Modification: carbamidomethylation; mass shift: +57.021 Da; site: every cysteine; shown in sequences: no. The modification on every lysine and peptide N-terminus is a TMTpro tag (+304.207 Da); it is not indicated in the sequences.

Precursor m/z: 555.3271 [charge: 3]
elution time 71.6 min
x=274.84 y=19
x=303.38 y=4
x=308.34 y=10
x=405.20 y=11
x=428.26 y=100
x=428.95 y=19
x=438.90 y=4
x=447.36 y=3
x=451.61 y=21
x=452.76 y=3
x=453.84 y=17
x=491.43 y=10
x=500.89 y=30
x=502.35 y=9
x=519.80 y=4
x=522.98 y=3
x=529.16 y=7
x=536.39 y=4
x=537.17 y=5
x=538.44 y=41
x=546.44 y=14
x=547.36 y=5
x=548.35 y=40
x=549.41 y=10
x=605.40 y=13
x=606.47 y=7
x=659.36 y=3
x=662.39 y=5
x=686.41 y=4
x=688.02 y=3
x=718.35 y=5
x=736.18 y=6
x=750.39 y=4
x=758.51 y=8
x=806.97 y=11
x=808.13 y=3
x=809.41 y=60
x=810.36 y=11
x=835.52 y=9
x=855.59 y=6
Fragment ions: 758.51 = y4; 855.59 = y5 +P; 428.26 = y5 2+; 662.39 = b3 +ENN; 809.41 = b4 +F; 405.20 = b4 2+; 453.84 = b5 2+ +P; 274.84 = y2 2+ or b2 2+; 548.35 = y2 or b2; 810.36 = b4 isotope
Candidate peptides: {"ENNFPPLPK": 0.99}
Molecular formula: C65[13C]14H124N14[15N]4O20 | Calculated monoisotopic mass: 1662.9590 Da | Precursor mass error: +0.3 ppm | Share of listed intensity explained: 50% | Backbone bonds with an ion: 3 of 8 | From protein: Secretory carrier-associated membrane protein 4 (SCAMP4, Q969E2) | Protein's organism: Homo sapiens | Measured neutral mass: 1662.959 Da

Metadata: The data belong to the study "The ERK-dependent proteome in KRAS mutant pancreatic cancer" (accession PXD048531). Taxon: Homo sapiens. The study maps ERK-dependent protein and phosphosite changes in KRAS mutant pancreatic cancer cell lines treated with the selective ERK1/2 inhibitor SCH772984 or DMSO for 1 and 24 h. Each cell line forms one TMTpro 16-plex set (quadruplicates per condition and time), fractionated by high-pH reversed phase and analysed for global proteome and Fe-NTA/TiO2-enriched phosphoproteome. Experimental condition: material: cultured cells; health: pancreatic ductal adenocarcinoma (KRAS mutant); extract: total peptides (global proteome); multiplexed conditions: SCH772984 1 uM vs vehicle (DMSO), 1 h and 24 h; fraction: 8. Proteolysis: trypsin. Instrument used: Orbitrap Fusion Lumos. Fragmentation used: CID. Fragment masses are of low resolution, good to about 0.5 m/z.